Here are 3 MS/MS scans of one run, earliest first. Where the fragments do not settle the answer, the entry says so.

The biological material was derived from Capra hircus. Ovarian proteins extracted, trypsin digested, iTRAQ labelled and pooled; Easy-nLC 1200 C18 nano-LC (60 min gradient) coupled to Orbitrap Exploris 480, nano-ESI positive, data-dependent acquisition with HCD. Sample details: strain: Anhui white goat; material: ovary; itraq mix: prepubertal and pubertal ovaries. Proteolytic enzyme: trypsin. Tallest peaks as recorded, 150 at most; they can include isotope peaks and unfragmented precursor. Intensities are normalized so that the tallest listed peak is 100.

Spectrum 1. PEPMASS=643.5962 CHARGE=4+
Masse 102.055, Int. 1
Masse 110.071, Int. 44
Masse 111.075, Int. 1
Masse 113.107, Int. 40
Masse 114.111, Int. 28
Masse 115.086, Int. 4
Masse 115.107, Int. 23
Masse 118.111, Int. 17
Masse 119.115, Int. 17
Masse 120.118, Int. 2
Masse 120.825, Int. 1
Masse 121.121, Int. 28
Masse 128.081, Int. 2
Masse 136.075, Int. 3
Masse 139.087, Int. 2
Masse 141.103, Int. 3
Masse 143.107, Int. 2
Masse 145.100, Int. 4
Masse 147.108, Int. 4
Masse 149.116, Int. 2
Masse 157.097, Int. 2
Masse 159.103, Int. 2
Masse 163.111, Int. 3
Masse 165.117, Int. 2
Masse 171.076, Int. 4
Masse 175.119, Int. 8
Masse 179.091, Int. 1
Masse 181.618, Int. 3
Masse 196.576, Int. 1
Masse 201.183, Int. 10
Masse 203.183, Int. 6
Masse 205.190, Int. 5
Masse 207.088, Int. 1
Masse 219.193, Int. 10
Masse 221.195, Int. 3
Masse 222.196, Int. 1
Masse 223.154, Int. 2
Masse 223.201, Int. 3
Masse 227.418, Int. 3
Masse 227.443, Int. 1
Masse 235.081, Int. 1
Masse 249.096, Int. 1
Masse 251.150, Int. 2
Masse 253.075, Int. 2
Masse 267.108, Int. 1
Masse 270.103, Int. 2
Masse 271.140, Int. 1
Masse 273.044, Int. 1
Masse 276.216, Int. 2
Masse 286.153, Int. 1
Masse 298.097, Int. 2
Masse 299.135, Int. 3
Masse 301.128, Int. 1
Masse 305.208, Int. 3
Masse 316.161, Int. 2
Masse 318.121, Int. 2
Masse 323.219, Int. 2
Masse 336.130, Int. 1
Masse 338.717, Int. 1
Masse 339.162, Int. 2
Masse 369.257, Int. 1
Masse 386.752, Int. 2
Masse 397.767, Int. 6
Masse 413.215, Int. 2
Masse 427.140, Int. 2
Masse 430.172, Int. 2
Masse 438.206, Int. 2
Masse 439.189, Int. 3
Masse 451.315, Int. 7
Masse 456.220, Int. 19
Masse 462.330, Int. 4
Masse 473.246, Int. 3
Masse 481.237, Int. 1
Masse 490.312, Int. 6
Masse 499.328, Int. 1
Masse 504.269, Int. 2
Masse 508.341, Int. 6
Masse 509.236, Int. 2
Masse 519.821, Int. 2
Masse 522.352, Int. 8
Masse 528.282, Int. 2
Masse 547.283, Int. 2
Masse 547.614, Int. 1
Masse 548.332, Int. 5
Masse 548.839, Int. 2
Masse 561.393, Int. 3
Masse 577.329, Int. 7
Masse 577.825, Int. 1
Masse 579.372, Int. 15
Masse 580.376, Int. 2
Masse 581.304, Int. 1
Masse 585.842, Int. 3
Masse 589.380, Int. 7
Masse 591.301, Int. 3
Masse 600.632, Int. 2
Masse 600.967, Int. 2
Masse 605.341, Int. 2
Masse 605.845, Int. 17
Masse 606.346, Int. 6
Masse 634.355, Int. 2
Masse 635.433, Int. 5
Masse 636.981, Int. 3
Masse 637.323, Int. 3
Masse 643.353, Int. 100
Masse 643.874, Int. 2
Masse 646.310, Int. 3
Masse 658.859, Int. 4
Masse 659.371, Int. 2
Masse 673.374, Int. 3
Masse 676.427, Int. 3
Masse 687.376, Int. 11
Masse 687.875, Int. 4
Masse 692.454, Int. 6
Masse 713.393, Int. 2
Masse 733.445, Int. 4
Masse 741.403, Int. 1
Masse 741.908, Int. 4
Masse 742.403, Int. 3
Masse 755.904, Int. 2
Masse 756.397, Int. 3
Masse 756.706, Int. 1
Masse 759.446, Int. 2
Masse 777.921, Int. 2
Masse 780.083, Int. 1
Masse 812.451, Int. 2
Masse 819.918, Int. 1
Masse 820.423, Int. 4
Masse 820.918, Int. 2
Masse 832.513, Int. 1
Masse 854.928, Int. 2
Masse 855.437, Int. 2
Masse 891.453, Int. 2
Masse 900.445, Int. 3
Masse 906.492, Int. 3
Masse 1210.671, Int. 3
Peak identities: 102.055 [E immonium] | 110.071 [H immonium] | 111.075 [H immonium isotope] | 113.107 [reporter ion] | 114.111 [reporter ion] | 115.107 [reporter ion] | 118.111 [reporter ion] | 119.115 [reporter ion] | 120.118 [reporter ion] | 121.121 [reporter ion] | 136.075 [Y immonium] | 305.208 [tag ion] | 369.257 [b1 2+] | 386.752 [y4 2+] | 427.140 [int. HEC(cam)] | 430.172 [int. YHE] | 451.315 [y1] | 504.269 [b7 3+] | 522.352 [y2] | 547.283 [b8 3+] | 547.614 [b8 3+ isotope] | 548.332 [b4 2+] | 591.301 [y7-NH3 2+] | 600.632 [b9 3+] | 600.967 [b9 3+ isotope] | 605.845 [b5 2+] | 606.346 [b5 2+ isotope] | 635.433 [y3] | 646.310 [b10 3+] | 687.376 [b6 2+] | 687.875 [b6 2+ isotope] | 755.904 [b7 2+] | 820.423 [b8 2+] | 820.918 [b8 2+ isotope] | 900.445 [b9 2+] | 1210.671 [b5]
Ranked matches:
1) (itraq8)-K(itraq8)SVD(cam)DYHEC(cam)HLAK(itraq8)	0.50
2) (itraq8)-K(itraq8)SVDD(cam)YHEC(cam)HLAK(itraq8)	0.20
3) other	0.30
The peaks do not settle the modification site.

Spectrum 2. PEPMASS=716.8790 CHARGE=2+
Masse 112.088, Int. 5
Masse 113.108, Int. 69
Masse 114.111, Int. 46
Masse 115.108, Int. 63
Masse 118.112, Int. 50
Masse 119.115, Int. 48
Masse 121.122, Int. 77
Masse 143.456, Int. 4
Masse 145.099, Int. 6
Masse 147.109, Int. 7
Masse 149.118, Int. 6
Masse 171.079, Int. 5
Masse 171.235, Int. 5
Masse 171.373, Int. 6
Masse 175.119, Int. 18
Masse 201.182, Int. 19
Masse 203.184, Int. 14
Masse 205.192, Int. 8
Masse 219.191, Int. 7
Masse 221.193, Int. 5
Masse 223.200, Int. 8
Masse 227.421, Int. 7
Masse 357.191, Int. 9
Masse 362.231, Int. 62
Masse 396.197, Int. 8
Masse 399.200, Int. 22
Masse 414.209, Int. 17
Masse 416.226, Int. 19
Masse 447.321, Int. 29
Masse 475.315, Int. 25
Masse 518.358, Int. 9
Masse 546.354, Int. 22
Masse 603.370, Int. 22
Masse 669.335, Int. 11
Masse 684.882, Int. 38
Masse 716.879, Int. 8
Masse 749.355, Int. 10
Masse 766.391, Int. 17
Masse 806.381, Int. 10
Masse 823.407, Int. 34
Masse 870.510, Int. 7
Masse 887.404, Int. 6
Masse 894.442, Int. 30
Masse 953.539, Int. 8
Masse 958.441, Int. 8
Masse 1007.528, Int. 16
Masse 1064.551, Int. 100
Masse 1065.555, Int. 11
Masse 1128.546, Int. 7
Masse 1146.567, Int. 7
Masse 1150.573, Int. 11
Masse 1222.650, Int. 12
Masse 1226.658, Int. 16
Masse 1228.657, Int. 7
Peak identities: 112.088 [R-NH3 immonium] | 113.108 [reporter ion] | 114.111 [reporter ion] | 115.108 [reporter ion] | 118.112 [reporter ion] | 119.115 [reporter ion] | 121.122 [reporter ion] | 175.119 [y1] | 362.231 [b1] | 399.200 [y4-NH3] | 416.226 [y4] | 447.321 [a2] | 475.315 [b2] | 518.358 [a3] | 546.354 [b3] | 603.370 [b4] | 669.335 [y7-CH4SO] | 684.882 [precursor-CH4SO 2+] | 716.879 [precursor 2+] | 823.407 [y9-CH4SO] | 870.510 [b7] | 887.404 [y9] | 894.442 [y10-CH4SO] | 953.539 [b8-CH4SO] | 958.441 [y10] | 1007.528 [y11-CH4SO]
Ranked matches:
1) (itraq8)-GLAGPP(ox)GM(ox)P(ox)GAR	0.60
2) (itraq8)-GLAGP(ox)P(ox)GMP(ox)GAR	0.10
3) other	0.30
The peaks do not settle the modification site.

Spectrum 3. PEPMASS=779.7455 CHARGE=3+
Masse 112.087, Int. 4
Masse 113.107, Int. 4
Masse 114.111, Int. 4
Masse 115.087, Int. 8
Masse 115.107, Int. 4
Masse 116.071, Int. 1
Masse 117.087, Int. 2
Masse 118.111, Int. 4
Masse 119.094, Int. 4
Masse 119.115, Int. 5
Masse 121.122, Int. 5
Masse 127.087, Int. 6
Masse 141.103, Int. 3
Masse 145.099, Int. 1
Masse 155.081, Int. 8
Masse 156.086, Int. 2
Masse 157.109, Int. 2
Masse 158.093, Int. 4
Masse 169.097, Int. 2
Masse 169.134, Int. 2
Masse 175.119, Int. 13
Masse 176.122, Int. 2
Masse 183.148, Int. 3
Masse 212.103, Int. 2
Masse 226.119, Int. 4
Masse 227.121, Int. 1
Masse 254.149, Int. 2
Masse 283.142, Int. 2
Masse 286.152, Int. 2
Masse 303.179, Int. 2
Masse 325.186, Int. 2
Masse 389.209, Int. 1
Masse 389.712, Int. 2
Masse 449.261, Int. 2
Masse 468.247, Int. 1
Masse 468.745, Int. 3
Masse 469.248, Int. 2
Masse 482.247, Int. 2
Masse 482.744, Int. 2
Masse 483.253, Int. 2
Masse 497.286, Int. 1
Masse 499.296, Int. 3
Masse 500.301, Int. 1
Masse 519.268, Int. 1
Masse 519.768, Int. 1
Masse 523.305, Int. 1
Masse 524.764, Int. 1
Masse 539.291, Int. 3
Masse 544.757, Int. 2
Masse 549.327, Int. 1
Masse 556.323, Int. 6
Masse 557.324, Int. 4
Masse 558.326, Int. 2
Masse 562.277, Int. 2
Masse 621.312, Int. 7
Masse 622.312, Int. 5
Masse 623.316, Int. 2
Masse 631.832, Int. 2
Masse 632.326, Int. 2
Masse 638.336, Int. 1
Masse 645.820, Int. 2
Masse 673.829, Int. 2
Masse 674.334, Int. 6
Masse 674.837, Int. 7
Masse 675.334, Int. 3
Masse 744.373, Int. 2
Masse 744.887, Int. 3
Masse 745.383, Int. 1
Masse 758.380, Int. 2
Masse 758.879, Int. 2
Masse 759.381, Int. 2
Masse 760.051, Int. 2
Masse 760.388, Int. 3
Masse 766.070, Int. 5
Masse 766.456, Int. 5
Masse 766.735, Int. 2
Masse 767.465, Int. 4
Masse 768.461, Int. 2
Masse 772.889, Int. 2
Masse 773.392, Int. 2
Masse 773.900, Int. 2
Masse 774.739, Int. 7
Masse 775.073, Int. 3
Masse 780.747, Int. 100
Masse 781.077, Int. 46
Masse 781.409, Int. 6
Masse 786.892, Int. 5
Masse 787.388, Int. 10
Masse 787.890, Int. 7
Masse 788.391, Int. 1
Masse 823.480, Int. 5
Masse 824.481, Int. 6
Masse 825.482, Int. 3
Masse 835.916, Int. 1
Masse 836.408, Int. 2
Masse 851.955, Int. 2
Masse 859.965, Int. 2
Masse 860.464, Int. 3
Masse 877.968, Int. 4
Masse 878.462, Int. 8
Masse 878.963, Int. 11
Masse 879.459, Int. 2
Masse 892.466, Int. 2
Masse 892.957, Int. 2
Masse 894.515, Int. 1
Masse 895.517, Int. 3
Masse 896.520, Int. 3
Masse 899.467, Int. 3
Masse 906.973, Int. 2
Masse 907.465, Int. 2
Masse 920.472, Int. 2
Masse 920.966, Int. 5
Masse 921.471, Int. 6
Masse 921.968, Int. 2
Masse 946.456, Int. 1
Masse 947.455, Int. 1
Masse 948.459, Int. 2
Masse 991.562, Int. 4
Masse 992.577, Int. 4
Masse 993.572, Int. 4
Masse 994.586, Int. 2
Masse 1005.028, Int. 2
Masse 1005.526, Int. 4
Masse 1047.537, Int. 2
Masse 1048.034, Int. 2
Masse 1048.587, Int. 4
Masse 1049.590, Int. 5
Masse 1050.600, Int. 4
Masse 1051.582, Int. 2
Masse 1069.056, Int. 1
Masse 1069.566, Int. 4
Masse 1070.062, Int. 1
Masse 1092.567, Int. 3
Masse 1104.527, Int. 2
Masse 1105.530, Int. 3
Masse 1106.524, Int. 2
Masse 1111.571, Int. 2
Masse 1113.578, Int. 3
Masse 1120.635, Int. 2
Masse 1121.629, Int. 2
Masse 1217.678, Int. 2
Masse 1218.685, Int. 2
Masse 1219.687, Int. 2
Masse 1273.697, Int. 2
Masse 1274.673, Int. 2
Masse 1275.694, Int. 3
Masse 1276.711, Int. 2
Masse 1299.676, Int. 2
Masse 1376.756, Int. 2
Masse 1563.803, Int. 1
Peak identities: 112.087 [R-NH3 immonium] | 113.107 [reporter ion] | 114.111 [reporter ion] | 115.107 [reporter ion] | 118.111 [reporter ion] | 119.115 [reporter ion] | 121.122 [reporter ion] | 157.109 [y1-H2O] | 158.093 [y1-NH3] | 175.119 [y1] | 176.122 [y1 isotope] | 226.119 [int. GPA] | 227.121 [int. GPA isotope] | 254.149 [int. GPV] | 286.152 [y3-NH3] | 303.179 [y3] | 325.186 [int. GPIG] | 389.209 [b4 2+] | 449.261 [b2] | 482.247 [b6 2+] | 482.744 [b6 2+ isotope] | 499.296 [y5] | 500.301 [y5 isotope] | 539.291 [y6-NH3] | 556.323 [y6] | 557.324 [y6 isotope] | 558.326 [y6 2nd isotope] | 621.312 [b3] | 622.312 [b3 isotope] | 623.316 [b3 2nd isotope] | 673.829 [b11 2+] | 760.388 [b4-NH3] | 766.456 [y8] | 767.465 [y8 isotope] | 823.480 [y9] | 894.515 [y10] | 946.456 [b6-NH3] | 947.455 [b6-NH3 isotope] | 991.562 [y11] | 1048.587 [y12] | 1049.590 [y12 isotope] | 1050.600 [y12 2nd isotope] | 1104.527 [b8-NH3] | 1273.697 [y15]
Ranked matches:
1) (itraq8)-SGD(cam)RGETGPAGPAGPIGPVGAR	0.70
2) other	0.30